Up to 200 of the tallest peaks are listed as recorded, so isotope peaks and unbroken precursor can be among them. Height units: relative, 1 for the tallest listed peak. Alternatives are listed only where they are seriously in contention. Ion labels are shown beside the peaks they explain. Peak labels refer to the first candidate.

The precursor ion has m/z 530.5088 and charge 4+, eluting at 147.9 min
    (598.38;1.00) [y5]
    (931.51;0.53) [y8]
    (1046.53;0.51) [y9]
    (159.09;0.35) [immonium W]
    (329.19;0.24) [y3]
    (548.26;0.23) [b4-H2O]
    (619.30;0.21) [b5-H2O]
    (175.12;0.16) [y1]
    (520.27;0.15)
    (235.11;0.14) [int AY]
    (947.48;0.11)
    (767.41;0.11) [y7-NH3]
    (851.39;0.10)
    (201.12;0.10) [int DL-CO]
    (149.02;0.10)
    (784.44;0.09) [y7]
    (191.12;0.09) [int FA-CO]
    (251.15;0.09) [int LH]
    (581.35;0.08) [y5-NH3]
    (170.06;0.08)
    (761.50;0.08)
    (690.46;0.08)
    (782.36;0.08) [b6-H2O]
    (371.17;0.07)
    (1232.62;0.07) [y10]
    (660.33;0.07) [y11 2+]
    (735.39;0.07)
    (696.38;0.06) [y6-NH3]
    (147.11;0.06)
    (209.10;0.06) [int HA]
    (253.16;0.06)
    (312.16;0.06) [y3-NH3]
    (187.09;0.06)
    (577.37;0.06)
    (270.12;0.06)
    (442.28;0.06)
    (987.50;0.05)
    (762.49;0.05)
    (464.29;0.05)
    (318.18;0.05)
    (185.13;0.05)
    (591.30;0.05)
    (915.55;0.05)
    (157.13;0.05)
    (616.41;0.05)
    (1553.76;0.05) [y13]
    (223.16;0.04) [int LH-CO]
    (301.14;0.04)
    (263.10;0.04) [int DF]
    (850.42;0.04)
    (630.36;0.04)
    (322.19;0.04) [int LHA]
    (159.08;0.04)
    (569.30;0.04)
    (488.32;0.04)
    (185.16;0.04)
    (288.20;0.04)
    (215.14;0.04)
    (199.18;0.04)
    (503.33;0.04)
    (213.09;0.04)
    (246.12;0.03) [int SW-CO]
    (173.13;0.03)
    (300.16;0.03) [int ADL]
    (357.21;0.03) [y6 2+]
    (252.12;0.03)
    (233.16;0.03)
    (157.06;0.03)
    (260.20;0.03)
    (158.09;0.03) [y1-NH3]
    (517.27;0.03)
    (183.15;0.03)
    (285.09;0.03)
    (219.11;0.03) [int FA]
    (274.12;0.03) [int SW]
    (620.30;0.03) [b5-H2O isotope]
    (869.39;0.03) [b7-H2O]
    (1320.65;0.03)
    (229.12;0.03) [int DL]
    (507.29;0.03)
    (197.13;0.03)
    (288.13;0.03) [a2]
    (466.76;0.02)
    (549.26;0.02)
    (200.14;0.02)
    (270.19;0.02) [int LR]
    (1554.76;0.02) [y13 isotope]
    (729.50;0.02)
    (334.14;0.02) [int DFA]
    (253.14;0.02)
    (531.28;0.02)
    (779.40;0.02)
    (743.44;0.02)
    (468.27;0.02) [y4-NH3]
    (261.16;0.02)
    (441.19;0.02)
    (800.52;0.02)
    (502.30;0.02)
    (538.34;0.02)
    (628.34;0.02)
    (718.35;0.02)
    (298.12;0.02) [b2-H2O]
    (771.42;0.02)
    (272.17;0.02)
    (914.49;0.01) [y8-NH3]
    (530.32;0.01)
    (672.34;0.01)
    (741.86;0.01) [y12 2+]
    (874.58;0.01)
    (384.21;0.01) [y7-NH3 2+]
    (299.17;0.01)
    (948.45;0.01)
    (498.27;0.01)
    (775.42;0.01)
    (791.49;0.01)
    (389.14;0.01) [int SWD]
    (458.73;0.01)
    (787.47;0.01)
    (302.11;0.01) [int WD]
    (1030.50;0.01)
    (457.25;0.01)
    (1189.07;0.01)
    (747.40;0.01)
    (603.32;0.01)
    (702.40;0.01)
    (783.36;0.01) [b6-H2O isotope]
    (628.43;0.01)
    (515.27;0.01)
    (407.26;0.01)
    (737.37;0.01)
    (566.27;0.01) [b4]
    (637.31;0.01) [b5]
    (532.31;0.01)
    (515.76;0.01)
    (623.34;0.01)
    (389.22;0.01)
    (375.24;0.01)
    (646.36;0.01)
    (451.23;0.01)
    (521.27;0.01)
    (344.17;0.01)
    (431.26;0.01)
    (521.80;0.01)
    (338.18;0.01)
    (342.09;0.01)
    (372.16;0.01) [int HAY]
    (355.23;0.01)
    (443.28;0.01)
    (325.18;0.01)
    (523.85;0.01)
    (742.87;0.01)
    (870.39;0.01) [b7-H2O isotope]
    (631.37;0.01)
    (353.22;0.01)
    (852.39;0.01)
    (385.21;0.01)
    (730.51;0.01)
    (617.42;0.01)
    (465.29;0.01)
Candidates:
  EWLHAYSWDFADLRPGR | 0.99
Modified residues: none
Monoisotopic mass: 2118.0072 Da
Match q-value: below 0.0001
From protein: DUF5736 domain-containing protein (A0A3Q0KQF3)
Organism: Schistosoma mansoni
Neutral mass: 2118.006 Da

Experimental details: This one is from Schistosoma mansoni. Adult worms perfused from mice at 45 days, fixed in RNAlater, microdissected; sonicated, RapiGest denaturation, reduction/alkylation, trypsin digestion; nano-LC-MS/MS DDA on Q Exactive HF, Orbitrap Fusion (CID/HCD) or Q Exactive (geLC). Sample details: material: male posterior third (back end); time: adult, 45 days after mouse infection; sex: male. The peptides come from proteins digested with trypsin.